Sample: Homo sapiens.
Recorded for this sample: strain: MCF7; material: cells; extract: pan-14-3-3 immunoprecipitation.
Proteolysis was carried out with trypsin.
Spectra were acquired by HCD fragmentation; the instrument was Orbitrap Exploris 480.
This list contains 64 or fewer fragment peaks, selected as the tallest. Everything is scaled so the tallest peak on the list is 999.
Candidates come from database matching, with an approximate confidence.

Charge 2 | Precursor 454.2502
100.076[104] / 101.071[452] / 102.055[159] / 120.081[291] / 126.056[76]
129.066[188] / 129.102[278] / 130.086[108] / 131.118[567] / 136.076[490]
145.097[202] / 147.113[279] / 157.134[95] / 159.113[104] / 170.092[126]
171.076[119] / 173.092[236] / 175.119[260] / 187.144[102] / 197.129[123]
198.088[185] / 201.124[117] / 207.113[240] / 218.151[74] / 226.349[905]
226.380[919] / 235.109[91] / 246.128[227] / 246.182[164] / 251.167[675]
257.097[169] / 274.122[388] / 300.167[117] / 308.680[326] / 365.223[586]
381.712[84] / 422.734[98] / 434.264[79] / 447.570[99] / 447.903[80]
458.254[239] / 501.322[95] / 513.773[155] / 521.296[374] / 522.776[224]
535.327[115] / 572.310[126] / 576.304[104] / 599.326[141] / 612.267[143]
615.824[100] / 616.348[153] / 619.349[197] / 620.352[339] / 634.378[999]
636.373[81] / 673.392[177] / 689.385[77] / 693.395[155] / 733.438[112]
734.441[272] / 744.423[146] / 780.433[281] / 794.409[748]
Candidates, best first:
1. LC[Carbamidomethyl]LSSTVK, near certain, 99%
Elemental formula: C38H70N10O13S; Mass error: +1.5 ppm; Matched intensity: 23%; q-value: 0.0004; Protein match: Serine/threonine-protein kinase ULK1 (ULK1, O75385); Organism: Homo sapiens; Residues the ladder does not order: S5-T6
Matched peaks:
- y6, 634.378
- y7, 794.409
- b2, 274.122
- y5, 521.296
- y1, 147.113
- y1-H2O, 129.102
- a2, 246.128
- y2, 246.182
- y1-NH3, 130.086
- y4, 434.264